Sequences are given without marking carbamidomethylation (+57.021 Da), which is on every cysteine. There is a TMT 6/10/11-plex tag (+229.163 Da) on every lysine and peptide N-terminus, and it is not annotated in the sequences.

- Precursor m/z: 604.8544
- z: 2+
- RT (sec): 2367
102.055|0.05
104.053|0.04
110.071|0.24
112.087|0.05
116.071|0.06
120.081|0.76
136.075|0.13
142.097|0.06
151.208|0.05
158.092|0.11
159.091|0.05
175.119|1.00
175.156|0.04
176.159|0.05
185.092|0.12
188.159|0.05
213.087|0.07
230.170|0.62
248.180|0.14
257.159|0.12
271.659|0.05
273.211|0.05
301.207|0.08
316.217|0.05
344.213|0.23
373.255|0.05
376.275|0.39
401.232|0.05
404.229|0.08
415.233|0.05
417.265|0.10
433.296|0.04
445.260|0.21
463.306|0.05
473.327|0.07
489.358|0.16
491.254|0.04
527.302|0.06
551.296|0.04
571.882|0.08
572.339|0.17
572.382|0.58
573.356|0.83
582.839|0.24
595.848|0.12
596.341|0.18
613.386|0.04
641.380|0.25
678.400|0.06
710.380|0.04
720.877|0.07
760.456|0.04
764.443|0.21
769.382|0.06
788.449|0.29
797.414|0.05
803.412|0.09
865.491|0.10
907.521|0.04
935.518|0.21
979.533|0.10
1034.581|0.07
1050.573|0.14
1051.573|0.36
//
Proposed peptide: NTPVFFVR
Probability: 99%
Runners-up: none
PTMs: only the fixed ones
Monoisotopic mass: 1207.6916 Da
Share of listed intensity explained: 49%
Bond coverage: 6 of 7
Order taken from the database: P3-V4
What each peak is:
y1 175.12
y6 764.44
y7 865.49
b1 344.21
b2 445.26
b4 641.38
b5 788.45
b6 935.52
b7 1034.58
y1-NH3 158.09
y2-NH3 257.16
y3-NH3 404.23
y4-NH3 551.30
a1 316.22
a2 417.27
a4 613.39
a5 760.46
a6 907.52
precursor-H2O^2 595.85
precursor-NH3^2 596.34
Imm-R-NH3 112.09
Imm-F 120.08
cleaved tag 230.17

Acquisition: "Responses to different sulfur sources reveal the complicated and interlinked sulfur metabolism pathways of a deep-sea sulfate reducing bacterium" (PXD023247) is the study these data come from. The sample comes from Oceanidesulfovibrio marinus. Recorded for this sample: run type: fraction series; strain: CS1; material: cells. Cleavage enzyme: trypsin. Instrument = Q Exactive Plus; fragmentation = HCD.